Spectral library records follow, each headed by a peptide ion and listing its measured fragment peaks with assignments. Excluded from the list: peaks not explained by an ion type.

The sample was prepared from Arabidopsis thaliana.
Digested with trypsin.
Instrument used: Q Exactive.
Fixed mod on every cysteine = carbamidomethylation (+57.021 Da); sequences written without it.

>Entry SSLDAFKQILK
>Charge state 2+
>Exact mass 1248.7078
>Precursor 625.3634
Peak m/z	Height	assignment
424.277	934	y7^2
456.215	771	b5-H2O
474.227	853	b5
481.785	2842	y8^2
501.347	1350	y4
538.330	4777	y9^2
581.847	3515	y10^2
629.431	1806	y5
749.372	749	b7
776.501	3195	y6
847.541	4384	y7
859.431	938	b8-H2O
877.444	4038	b8
962.569	9999	y8
990.528	3249	b9
1075.649	3078	y9
1103.615	1413	b10
Assignment confidence: firm, 99%

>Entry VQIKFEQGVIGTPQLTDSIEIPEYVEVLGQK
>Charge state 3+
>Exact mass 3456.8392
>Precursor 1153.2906
Peak m/z	Height	assignment
445.284	361	y4
489.236	181	internal PEYV
544.347	238	y5
555.284	466	internal PQLTD
581.319	219	y10^2
618.280	381	internal PEYVE
673.390	366	y6
717.351	428	internal PEYVEV
745.422	233	b6
772.456	191	y7
802.447	394	y14^2
873.495	156	b7
913.477	209	b8-NH3
930.502	373	b8
935.523	221	y8
962.510	141	b18-H2O^2
1029.580	946	b9
1064.575	223	y9
1142.662	1892	b10
1161.619	9999	y10
1274.703	2284	y11
1282.717	853	b12-H2O
1300.737	2495	b12
1403.754	3869	y12
1819.929	2593	y16
Assignment confidence: firm, 99%